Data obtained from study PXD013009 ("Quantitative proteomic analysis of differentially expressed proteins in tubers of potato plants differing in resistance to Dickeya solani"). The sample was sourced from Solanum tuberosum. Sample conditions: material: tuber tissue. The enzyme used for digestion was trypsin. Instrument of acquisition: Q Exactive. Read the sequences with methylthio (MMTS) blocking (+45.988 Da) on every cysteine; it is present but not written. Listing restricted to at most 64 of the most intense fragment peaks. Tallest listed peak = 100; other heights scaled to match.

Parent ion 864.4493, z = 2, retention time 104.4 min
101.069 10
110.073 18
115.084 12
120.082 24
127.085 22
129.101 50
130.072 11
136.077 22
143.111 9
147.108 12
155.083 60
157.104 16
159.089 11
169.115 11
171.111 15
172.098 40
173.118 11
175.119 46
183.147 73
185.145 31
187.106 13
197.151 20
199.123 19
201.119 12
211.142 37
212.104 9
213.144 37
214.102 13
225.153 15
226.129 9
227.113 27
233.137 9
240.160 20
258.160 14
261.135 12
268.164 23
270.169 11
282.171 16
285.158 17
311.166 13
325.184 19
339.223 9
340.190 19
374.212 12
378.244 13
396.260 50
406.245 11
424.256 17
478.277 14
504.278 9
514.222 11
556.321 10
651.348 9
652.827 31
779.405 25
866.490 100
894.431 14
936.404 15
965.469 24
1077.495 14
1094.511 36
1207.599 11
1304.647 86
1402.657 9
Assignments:
- 1304.647: y11
- 129.101: a2
- 396.260: a5
- 175.119: y1
- 1094.511: y9
- 652.827: y11²⁺
- 779.405: y6
- 120.082: F immonium
- 965.469: y8
- 268.164: int(GPL)
- 424.256: b5
- 894.431: y7
- 1077.495: y9-NH3
- 406.245: b5-H2O
- 1207.599: y10
- 504.278: y4
- 651.348: y5
Possible sequences:
* GVGPLPIEADQFTLDR - 0.99
Mods: none; Chemical formula: C77H122N20O25; Intensity explained: 34%; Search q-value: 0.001; Source protein: Glycosyltransferase family 28 N-terminal domain-containing protein (KY290_029901, A0ABQ7UNQ6); Protein's organism: Solanum tuberosum